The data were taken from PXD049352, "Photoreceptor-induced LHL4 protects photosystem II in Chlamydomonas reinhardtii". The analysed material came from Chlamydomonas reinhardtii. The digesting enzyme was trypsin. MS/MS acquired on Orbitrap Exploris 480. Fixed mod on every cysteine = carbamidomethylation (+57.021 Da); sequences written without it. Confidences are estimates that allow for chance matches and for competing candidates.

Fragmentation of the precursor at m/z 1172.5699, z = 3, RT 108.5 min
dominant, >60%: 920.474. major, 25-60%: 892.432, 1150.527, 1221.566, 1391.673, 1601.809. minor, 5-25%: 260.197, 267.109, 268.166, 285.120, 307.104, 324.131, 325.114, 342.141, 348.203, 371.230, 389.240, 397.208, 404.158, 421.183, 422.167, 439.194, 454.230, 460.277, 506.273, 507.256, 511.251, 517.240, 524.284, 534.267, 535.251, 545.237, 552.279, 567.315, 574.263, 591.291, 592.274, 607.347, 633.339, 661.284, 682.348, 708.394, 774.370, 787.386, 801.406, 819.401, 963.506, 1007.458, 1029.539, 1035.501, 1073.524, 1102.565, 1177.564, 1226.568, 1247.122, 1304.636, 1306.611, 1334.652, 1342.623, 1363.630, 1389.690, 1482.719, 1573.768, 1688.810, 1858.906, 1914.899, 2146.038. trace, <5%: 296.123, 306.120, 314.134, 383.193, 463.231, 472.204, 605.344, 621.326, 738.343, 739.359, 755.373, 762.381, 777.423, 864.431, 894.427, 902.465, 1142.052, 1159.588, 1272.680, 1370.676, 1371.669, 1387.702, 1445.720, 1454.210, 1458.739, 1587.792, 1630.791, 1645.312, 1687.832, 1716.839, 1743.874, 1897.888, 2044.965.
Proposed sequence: no peptide assigned